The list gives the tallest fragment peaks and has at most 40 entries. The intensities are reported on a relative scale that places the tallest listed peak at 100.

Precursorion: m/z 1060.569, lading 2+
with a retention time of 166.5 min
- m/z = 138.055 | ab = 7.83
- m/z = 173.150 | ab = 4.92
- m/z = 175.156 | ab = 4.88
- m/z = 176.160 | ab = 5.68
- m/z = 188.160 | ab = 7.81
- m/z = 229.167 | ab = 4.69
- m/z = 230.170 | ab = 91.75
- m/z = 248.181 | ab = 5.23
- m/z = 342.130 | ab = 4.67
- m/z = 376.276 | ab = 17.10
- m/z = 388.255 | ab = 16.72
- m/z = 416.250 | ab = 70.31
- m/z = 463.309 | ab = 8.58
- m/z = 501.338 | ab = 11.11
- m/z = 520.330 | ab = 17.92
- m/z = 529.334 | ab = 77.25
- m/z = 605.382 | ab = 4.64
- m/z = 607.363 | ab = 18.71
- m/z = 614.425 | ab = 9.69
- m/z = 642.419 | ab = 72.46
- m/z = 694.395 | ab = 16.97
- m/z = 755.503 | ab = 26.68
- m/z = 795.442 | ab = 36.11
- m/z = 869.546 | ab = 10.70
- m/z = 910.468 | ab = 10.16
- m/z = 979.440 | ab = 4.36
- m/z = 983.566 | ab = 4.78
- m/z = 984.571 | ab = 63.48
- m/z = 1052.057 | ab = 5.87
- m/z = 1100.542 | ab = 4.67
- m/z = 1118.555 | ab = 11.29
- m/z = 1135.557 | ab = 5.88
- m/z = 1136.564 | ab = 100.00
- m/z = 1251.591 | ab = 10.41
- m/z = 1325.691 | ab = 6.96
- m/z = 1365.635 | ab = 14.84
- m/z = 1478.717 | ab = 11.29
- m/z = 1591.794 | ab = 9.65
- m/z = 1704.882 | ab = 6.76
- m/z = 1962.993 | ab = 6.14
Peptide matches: {"[TMT6plex]-WLLLNDPEDTSSGSK[TMT6plex]": "99%"}
Mods: a TMT 6/10/11-plex tag on the N-terminus and a TMT 6/10/11-plex tag on K15
Matched intensity: 91%
Backbone bonds with an ion: 13 of 14
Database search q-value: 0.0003
Measured neutral mass: 2119.123 Da
Residues the ladder does not order: P7-E8
Fragment assignments:
- m/z = 138.055 | ab = 7.83 | id = ?
- m/z = 173.150 | ab = 4.92 | id = ?
- m/z = 175.156 | ab = 4.88 | id = ?
- m/z = 176.160 | ab = 5.68 | id = ?
- m/z = 188.160 | ab = 7.81 | id = ?
- m/z = 229.167 | ab = 4.69 | id = ?
- m/z = 230.170 | ab = 91.75 | id = tag ion
- m/z = 248.181 | ab = 5.23 | id = ?
- m/z = 342.130 | ab = 4.67 | id = internal-DPE
- m/z = 376.276 | ab = 17.10 | id = y1
- m/z = 388.255 | ab = 16.72 | id = a1
- m/z = 416.250 | ab = 70.31 | id = b1
- m/z = 463.309 | ab = 8.58 | id = y2
- m/z = 501.338 | ab = 11.11 | id = a2
- m/z = 520.330 | ab = 17.92 | id = y3
- m/z = 529.334 | ab = 77.25 | id = b2
- m/z = 605.382 | ab = 4.64 | id = ?
- m/z = 607.363 | ab = 18.71 | id = y4
- m/z = 614.425 | ab = 9.69 | id = a3
- m/z = 642.419 | ab = 72.46 | id = b3
- m/z = 694.395 | ab = 16.97 | id = y5
- m/z = 755.503 | ab = 26.68 | id = b4
- m/z = 795.442 | ab = 36.11 | id = y6
- m/z = 869.546 | ab = 10.70 | id = b5
- m/z = 910.468 | ab = 10.16 | id = y7
- m/z = 979.440 | ab = 4.36 | id = ?
- m/z = 983.566 | ab = 4.78 | id = ?
- m/z = 984.571 | ab = 63.48 | id = b6
- m/z = 1052.057 | ab = 5.87 | id = p-NH3^2+
- m/z = 1100.542 | ab = 4.67 | id = ?
- m/z = 1118.555 | ab = 11.29 | id = y9-H2O
- m/z = 1135.557 | ab = 5.88 | id = ?
- m/z = 1136.564 | ab = 100.00 | id = y9
- m/z = 1251.591 | ab = 10.41 | id = y10
- m/z = 1325.691 | ab = 6.96 | id = b9
- m/z = 1365.635 | ab = 14.84 | id = y11
- m/z = 1478.717 | ab = 11.29 | id = y12
- m/z = 1591.794 | ab = 9.65 | id = y13
- m/z = 1704.882 | ab = 6.76 | id = y14
- m/z = 1962.993 | ab = 6.14 | id = ?

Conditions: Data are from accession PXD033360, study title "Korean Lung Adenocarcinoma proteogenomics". Species of origin: Homo sapiens. Conditions of this sample: material: lung tissue; clinical group: never-smoker lung adenocarcinoma without EGFR or ALK alteration; extract: tryptic peptides, high-pH reversed-phase fraction, global proteome; fraction: 12. Digest: trypsin. Instrument: Q Exactive (fragmentation by HCD).